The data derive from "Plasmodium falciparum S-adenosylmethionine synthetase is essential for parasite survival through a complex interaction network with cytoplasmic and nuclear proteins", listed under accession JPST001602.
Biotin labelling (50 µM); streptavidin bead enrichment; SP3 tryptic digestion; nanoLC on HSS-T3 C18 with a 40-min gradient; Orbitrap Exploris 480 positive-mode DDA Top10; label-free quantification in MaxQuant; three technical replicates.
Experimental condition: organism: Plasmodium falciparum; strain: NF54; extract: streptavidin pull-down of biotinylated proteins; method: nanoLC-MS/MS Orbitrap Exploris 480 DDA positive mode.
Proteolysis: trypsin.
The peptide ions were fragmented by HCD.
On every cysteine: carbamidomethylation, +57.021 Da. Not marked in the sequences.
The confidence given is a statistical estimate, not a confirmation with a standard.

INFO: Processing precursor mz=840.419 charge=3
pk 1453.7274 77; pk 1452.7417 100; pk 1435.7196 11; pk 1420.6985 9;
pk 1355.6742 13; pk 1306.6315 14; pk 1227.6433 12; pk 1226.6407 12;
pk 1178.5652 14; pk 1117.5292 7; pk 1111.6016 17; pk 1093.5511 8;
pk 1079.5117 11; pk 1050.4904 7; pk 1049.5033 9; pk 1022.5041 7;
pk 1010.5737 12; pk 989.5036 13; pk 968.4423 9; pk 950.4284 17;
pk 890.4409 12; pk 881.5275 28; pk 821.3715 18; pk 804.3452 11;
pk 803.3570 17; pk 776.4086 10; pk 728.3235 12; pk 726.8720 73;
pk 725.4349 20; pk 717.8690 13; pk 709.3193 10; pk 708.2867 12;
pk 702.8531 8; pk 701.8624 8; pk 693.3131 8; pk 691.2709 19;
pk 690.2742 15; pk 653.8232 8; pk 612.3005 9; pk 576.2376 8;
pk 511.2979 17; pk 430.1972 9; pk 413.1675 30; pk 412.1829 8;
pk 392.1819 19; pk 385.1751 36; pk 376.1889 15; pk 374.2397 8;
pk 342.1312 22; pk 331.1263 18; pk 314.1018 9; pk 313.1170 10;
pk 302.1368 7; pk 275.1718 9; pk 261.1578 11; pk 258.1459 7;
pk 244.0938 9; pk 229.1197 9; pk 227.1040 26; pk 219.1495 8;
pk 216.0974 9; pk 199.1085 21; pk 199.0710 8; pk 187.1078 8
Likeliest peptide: QSDVYDIFVPEDTEGVTLHVQK, 99%
PTMs: none | Formula: C112H171N27O39 | Monoisotopic mass: 2518.2227 Da | Matched intensity: 70% | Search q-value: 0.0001 | Measured neutral mass: 2518.235 Da | Order not shown by the fragments: Q1-S2, Y5-D6, G15-V16, T17-L18, Q21-K22
Peak assignments:
ion	m/z
b2-NH3	199.0710
internal-PE-CO	199.1085
b2	216.0974
internal-PE	227.1040
internal-DI	229.1197
y2-NH3	258.1459
y2	275.1718
internal-SDV	302.1368
b3-H2O	313.1170
b3-NH3	314.1018
b3	331.1263
internal-PED	342.1312
y3	374.2397
internal-DIF	376.1889
internal-YDI	392.1819
b4-H2O	412.1829
b4-NH3	413.1675
b4	430.1972
y4	511.2979
b5-NH3	576.2376
b6-H2O	690.2742
b6	708.2867
y13-H2O^2	717.8690
y6	725.4349
y13^2	726.8720
y14^2	776.4086
b7-H2O	803.3570
b7-NH3	804.3452
b7	821.3715
y8	881.5275
b8-H2O	950.4284
b8	968.4423
y9	1010.5737
b9-H2O	1049.5033
b9-NH3	1050.4904
y10	1111.6016
b21-NH3^2	1178.5652
y11	1226.6407
y11 isotope	1227.6433
y12	1355.6742
y13-NH3	1435.7196
y13	1452.7417